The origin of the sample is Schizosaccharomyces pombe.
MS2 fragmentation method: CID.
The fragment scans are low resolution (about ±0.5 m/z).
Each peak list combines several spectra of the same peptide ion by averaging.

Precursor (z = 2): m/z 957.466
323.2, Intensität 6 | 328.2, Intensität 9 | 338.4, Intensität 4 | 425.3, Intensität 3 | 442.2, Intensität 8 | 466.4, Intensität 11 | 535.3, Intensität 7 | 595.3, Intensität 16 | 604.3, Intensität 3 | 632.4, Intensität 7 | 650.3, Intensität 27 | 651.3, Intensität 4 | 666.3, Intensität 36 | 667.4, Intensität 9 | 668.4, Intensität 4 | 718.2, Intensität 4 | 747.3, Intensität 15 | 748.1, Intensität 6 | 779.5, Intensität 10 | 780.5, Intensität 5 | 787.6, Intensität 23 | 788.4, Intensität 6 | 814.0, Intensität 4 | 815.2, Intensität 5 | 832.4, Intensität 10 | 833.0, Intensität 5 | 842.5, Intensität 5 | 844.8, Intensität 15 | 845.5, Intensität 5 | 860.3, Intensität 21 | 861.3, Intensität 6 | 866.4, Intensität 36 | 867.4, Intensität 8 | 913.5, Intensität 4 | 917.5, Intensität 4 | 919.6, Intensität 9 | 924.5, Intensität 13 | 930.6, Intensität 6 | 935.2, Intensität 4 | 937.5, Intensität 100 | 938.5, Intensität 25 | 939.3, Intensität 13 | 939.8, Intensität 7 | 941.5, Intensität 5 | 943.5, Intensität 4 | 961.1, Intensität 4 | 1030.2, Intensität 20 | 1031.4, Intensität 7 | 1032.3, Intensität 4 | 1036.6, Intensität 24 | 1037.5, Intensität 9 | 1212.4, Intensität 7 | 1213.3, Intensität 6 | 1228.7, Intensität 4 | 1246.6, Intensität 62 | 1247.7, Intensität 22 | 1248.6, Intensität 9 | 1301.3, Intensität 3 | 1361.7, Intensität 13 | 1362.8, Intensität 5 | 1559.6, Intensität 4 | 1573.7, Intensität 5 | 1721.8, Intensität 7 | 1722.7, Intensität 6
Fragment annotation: 323.2 b3-H2O; 466.4 y3; 535.3 b5-H2O; 595.3 y4; 650.3 b6-H2O; 666.3 y5; 667.4 y5 isotope; 747.3 b7-H2O; 779.5 y6; 780.5 y6 isotope; 787.6 y14++; 844.8 y15++; 860.3 b8-H2O; 866.4 y7; 867.4 y7 isotope; 937.5 y8; 938.5 y8 isotope; 1036.6 y9; 1037.5 y9 isotope; 1228.7 y11-H2O; 1246.6 y11; 1247.7 y11 isotope; 1361.7 y12; 1362.8 y12 isotope; 1573.7 y14; 1721.8 b16-H2O
Ranking:
1) EPNPDDPLVASIAEQYR (firm)
Mods: none; Molecular formula: C83H128N22O30; Explained intensity: 69%; Bond coverage: 11 of 16; Order not shown by the fragments: E1-P2, P4-D5, P7-L8, Q15-R17